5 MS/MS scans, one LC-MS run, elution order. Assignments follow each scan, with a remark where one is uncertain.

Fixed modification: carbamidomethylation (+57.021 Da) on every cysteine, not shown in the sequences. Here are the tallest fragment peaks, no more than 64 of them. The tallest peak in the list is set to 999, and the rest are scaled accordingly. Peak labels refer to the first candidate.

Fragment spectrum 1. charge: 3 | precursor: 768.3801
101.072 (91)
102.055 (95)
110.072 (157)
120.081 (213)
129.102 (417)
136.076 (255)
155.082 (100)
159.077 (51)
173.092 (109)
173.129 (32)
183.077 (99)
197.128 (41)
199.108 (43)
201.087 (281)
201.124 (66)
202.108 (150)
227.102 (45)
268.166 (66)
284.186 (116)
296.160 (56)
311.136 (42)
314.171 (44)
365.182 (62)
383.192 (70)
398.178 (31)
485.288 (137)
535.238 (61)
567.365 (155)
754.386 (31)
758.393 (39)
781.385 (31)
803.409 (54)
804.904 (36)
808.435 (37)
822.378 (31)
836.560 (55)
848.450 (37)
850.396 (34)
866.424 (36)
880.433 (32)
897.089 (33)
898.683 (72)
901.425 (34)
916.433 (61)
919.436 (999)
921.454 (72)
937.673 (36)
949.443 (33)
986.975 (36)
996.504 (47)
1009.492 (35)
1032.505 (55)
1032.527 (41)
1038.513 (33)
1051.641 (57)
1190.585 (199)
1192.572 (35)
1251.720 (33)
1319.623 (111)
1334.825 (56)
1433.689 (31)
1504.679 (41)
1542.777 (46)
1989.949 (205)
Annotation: immonium Q at 101.072, a1 at 102.055, immonium H at 110.072, int(SA) at 159.077, a2 at 173.092, int(IS-CO) at 173.129, b2-H2O at 183.077, b2 at 201.087, int(IS) at 201.124, b3-H2O at 296.160, b3 at 314.171, b4-H2O at 383.192, y4 at 398.178, y5 at 535.238, y8 at 822.378, y9-H2O at 901.425, y18++ at 916.433, y9 at 919.436, y20-NH3++ at 986.975, y10 at 1032.527, y12 at 1190.585, y13 at 1319.623, y15-H2O at 1542.777, y20 at 1989.949
Putative peptide: EAISADGVQLEGTLPSSIHAGHN (prob. 90%)
Modifications: none
Molecular formula: C97H155N29O36
Source protein: V-set and immunoglobulin domain-containing protein 1 (Vsig1, Q9D2J4)

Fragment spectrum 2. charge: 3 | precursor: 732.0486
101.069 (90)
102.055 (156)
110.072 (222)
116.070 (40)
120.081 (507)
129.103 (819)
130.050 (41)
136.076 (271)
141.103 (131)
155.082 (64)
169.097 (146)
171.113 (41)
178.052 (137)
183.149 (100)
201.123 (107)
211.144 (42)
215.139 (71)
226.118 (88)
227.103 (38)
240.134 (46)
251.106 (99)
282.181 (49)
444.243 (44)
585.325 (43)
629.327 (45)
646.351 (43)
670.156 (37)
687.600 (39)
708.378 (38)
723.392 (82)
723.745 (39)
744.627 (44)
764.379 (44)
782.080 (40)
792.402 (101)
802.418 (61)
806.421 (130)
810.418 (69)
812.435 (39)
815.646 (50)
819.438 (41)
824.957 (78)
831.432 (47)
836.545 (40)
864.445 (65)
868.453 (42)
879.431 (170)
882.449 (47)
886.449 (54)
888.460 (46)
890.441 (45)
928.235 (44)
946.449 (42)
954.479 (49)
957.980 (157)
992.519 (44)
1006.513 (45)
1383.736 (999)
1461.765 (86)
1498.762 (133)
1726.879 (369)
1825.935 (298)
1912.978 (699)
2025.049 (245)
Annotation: immonium E at 102.055, a2 at 141.103, b2 at 169.097, b3 at 282.181, y18+++ at 708.378, y13++ at 806.421, y11 at 1383.736, y12 at 1498.762, y14 at 1726.879, y15 at 1825.935, y16 at 1912.978
Putative peptide: APLSVDIDPTIQQVRQEER (prob. 90%)
Modifications: none
Molecular formula: C93H156N28O33
Source protein: Keratin, type II cytoskeletal 7 (Krt7, Q9DCV7)

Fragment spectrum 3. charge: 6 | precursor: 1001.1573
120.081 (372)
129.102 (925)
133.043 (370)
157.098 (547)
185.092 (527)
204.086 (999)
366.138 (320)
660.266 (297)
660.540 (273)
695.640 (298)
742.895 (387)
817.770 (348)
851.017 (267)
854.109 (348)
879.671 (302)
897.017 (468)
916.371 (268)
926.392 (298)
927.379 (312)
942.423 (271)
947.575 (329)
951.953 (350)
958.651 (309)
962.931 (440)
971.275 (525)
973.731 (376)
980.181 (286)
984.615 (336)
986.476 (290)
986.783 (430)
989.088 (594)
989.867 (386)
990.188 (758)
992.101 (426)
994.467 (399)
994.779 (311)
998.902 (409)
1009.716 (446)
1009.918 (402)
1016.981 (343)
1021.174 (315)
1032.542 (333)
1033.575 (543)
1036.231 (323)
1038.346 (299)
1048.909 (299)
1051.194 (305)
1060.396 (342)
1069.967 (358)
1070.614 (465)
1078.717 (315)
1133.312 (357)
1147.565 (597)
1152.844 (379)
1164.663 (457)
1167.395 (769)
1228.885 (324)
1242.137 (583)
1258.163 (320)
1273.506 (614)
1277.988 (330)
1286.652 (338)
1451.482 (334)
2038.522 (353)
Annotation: no assignments
Putative peptide: unidentified

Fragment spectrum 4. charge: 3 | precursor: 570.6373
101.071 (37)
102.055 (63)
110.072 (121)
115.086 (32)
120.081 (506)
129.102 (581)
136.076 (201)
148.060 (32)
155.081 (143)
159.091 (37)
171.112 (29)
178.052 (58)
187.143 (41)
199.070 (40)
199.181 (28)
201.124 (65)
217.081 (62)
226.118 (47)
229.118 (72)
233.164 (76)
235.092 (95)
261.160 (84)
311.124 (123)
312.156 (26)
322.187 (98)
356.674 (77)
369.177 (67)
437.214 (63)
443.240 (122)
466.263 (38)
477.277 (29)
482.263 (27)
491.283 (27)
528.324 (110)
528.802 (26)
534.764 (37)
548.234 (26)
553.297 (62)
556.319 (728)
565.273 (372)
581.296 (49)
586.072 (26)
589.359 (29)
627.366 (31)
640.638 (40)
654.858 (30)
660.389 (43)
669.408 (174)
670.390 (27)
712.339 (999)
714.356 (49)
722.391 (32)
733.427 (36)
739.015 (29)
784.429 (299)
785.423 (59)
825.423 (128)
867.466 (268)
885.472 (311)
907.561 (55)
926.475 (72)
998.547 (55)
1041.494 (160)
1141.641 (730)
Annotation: immonium Q at 101.071, immonium F at 120.081, int(GI) at 171.112, int(DT-H2O) at 199.070, int(ID-CO) at 201.124, int(DT) at 217.081, int(ID) at 229.118, int(LF-CO) at 233.164, int(LF) at 261.160, y2 at 322.187, y5++ at 356.674, y3 at 437.214, b5 at 443.240, a6 at 528.324, b6 at 556.319, y4 at 565.273, b7 at 669.408, y5 at 712.339, b8 at 784.429, y6 at 825.423, b9-H2O at 867.466, b9 at 885.472, y7 at 926.475, y8 at 1041.494
Putative peptide: ARASGIIDTLFQDRF (prob. 99%)
Modifications: none
Molecular formula: C76H120N22O23
Source protein: Clusterin (Clu, Q06890)

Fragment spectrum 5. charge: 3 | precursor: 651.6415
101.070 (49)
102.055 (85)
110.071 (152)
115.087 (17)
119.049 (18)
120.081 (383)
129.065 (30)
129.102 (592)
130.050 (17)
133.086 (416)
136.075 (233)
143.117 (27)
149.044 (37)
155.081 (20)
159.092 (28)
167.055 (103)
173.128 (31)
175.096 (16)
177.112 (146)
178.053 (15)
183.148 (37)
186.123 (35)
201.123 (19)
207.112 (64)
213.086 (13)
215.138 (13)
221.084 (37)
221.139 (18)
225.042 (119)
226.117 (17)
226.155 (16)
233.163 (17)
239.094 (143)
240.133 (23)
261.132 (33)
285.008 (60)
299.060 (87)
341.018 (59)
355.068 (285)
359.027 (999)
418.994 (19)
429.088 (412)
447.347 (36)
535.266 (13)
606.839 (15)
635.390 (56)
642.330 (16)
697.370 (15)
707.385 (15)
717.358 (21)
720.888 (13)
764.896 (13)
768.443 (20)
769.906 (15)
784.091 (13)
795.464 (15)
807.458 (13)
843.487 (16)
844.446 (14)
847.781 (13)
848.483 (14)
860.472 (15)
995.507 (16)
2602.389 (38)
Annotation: no assignments
Putative peptide: no reliable match

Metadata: Organism: Mus musculus. No enzymatic digestion preceded the measurement of these peptides. Which instrument? Q Exactive.